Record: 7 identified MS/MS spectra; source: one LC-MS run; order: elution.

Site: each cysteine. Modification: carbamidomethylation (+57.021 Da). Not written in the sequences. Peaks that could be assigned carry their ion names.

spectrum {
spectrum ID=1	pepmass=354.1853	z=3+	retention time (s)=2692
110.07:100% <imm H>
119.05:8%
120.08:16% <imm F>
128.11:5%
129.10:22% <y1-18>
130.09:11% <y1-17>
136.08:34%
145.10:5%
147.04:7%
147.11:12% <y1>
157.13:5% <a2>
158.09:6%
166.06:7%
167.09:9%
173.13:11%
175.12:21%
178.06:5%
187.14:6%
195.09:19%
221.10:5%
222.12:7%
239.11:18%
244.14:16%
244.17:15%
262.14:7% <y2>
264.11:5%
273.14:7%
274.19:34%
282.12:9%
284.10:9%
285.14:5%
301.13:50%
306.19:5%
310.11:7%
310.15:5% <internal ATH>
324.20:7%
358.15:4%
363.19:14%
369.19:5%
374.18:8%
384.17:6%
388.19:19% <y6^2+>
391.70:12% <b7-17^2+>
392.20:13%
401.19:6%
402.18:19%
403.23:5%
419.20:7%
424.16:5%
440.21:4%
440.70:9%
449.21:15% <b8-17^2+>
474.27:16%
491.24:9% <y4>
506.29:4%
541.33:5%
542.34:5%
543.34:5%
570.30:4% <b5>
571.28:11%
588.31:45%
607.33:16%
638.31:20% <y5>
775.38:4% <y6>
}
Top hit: LATHFTQDK, probability 98%
Calculated monoisotopic mass: 1059.5349 Da
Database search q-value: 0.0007

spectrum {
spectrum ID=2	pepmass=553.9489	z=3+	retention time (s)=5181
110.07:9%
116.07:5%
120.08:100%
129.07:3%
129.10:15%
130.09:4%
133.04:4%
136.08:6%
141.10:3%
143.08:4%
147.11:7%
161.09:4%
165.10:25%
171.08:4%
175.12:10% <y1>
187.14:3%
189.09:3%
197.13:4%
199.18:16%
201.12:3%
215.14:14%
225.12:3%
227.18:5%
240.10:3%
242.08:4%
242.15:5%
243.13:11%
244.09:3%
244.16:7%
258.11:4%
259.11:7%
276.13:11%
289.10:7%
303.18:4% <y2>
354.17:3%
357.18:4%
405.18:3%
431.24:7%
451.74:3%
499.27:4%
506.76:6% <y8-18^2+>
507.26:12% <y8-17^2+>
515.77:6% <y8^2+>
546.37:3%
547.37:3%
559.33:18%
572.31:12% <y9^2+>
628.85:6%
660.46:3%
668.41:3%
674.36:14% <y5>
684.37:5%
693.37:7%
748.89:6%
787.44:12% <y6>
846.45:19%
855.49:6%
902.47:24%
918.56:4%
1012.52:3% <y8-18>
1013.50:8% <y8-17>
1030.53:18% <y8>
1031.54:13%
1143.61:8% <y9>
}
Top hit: GDKSELNEIKENQR, probability 90%
Calculated monoisotopic mass: 1658.8224 Da
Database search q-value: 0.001

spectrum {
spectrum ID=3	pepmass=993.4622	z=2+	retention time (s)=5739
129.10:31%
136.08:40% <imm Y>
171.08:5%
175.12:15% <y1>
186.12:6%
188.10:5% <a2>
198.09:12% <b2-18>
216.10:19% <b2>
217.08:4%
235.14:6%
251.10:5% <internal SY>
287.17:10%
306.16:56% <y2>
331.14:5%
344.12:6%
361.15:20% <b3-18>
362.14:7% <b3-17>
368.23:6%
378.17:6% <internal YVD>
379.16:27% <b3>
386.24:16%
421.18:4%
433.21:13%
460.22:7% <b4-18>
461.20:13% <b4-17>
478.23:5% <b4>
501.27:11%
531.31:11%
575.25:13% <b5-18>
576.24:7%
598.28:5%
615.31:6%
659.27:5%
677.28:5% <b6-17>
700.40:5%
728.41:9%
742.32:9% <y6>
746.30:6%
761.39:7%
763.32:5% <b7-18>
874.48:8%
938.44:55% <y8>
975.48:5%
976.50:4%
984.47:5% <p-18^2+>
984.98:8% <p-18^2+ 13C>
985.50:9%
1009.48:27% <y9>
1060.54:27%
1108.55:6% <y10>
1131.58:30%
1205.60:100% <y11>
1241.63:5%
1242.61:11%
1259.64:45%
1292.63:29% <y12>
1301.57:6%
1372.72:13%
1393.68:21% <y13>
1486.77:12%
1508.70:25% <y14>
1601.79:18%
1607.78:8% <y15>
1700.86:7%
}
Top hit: QSYVDTSPVAPVSYADMR, probability 99%
Calculated monoisotopic mass: 1984.9200 Da
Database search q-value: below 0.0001
Likely co-fragmented peptide: TGKVDNIQAGELTEGIWR (2+, m/z 994.02): b3 287.17, b4 386.24, b5 501.27, y4 531.31, b6 615.31, y6 761.39, y7 874.48, y9 1060.54, y10 1131.58, y11 1259.64, y12 1372.72, y13 1486.77, y14 1601.79, y15 1700.86

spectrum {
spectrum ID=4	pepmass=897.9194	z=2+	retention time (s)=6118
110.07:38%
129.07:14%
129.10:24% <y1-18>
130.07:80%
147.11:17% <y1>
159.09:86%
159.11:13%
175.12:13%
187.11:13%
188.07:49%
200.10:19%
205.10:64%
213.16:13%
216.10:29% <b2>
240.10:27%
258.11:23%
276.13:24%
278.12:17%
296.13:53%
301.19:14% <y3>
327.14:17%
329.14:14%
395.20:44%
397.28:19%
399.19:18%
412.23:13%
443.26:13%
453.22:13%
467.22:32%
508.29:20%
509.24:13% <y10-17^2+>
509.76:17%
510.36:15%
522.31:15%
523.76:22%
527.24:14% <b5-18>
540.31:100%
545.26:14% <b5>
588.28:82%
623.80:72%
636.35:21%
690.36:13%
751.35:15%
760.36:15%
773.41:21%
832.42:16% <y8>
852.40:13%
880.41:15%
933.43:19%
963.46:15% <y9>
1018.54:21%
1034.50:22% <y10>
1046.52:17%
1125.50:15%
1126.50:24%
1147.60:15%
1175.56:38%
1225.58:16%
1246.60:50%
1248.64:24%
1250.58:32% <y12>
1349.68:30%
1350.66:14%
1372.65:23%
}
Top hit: TNTEVSEAMAEMSLGPK, probability 90%
Calculated monoisotopic mass: 1793.8176 Da
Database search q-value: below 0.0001

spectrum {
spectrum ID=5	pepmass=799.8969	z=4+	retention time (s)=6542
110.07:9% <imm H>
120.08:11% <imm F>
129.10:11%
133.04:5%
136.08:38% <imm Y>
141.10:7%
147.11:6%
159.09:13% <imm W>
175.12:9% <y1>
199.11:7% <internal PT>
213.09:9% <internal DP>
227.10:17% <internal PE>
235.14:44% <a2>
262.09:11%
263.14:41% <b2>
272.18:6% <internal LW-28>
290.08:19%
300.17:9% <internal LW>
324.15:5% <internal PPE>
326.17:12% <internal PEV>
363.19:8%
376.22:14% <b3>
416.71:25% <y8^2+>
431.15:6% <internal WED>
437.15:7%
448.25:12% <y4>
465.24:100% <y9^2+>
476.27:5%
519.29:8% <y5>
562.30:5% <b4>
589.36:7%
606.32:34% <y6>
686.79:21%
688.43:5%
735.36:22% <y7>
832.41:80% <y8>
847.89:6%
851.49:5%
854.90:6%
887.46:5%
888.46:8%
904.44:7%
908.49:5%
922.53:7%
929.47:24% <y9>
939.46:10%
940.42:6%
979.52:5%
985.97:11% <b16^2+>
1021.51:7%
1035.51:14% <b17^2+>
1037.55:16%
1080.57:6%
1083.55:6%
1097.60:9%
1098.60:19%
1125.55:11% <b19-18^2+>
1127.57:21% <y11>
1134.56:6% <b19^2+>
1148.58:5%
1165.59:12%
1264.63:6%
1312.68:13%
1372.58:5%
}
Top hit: VYLWEDPNSKLFDHPEVPTPPESASVSR, probability 90%
Calculated monoisotopic mass: 3195.5513 Da
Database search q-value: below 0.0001

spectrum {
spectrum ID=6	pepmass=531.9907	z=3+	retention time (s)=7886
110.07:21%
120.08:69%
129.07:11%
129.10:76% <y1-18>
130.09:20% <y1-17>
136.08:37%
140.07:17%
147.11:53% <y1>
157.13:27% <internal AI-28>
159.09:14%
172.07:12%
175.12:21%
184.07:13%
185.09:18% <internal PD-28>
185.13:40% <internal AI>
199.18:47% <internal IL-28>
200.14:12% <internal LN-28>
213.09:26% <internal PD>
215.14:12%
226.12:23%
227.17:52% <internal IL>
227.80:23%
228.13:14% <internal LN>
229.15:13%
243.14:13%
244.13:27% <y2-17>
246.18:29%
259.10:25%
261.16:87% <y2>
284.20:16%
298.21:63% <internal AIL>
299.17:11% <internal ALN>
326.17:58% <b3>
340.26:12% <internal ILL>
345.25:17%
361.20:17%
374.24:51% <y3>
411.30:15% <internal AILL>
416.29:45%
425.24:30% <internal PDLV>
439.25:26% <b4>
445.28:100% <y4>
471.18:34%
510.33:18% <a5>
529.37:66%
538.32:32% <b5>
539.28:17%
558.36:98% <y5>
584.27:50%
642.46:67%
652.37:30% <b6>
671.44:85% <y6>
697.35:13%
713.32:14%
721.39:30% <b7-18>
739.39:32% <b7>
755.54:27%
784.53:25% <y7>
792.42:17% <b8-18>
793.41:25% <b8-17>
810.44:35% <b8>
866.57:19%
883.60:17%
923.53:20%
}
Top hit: LPDLVNSAILLALNK, probability 99%
Calculated monoisotopic mass: 1592.9501 Da
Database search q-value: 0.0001

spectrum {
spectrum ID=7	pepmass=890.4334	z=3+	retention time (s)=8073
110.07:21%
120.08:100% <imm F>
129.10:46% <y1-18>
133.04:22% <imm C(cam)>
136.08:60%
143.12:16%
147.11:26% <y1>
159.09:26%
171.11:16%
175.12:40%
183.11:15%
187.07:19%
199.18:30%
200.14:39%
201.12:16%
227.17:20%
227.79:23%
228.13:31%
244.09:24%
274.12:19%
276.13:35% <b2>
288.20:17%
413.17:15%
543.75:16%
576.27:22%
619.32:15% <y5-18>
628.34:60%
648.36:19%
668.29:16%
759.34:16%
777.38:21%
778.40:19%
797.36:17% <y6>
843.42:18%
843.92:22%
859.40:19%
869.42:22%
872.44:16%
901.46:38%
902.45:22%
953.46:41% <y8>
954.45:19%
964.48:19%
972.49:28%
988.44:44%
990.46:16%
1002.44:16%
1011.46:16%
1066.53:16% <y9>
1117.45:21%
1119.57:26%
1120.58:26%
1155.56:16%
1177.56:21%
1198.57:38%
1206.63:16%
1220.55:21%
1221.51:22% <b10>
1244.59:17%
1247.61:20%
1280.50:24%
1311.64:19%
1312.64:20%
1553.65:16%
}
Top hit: FQMPDLCAEELAVVLGVCTNFQK, probability 90%
Calculated monoisotopic mass: 2668.2699 Da
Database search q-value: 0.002

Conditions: Origin (species): Mus musculus. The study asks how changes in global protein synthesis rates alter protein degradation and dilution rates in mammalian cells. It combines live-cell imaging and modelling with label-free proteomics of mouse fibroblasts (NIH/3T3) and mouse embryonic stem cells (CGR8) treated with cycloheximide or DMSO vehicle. Proteolysis: trypsin. MS2 spectra: HCD, acquired on Orbitrap Exploris 480.